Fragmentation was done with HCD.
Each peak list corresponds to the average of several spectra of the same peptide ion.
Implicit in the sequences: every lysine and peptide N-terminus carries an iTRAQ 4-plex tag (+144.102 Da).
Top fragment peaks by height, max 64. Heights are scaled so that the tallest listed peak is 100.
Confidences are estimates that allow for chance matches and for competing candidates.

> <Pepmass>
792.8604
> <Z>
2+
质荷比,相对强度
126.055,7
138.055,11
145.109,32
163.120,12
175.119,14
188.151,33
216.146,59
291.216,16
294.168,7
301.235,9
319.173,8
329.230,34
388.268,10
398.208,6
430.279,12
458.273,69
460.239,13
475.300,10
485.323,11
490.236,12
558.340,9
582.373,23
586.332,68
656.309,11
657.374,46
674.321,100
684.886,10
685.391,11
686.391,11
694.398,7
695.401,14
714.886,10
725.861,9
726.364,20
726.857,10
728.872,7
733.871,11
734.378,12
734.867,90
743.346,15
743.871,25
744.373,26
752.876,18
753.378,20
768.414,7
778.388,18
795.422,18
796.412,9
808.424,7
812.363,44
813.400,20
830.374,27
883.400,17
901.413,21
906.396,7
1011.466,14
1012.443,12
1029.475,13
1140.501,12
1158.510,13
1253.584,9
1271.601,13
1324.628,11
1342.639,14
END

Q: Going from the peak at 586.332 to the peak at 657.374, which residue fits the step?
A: Gap: 71.042 | Match: alanine (A) | Residue mass: 71.037

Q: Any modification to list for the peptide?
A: Yes, the peptide carries phosphorylation on S7.

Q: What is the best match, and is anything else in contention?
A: ALEQASS(ph)PSGNGSR
Reliability: 0.95
Competing matches: none found

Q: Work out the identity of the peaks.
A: 145.11 = whole tag, 175.12 = y1, 188.15 = a1, 216.15 = b1, 301.24 = a2, 319.17 = y3, 329.23 = b2, 430.28 = a3, 458.27 = b3, 490.24 = y5, 558.34 = a4, 586.33 = b4, 656.31 = y7-H2O, 657.37 = b5, 674.32 = y7, 743.35 = y8-H3PO4, 743.87 = p-H3PO4++, 744.37 = p-H3PO4++ M+1, 830.37 = y9-H3PO4, 901.41 = y10-H3PO4, 1029.48 = y11-H3PO4, 1158.51 = y12-H3PO4, 1271.60 = y13-H3PO4

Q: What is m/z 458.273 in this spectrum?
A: The ion b3 gives the peak at m/z 458.273; it corresponds to the first 3 residues (ALE), charge 1+.

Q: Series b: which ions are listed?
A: b1, b2, b3, b4 and b5.

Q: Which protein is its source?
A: Three-prime repair exonuclease 1 (Trex1, Q91XB0), residues 161 to 174.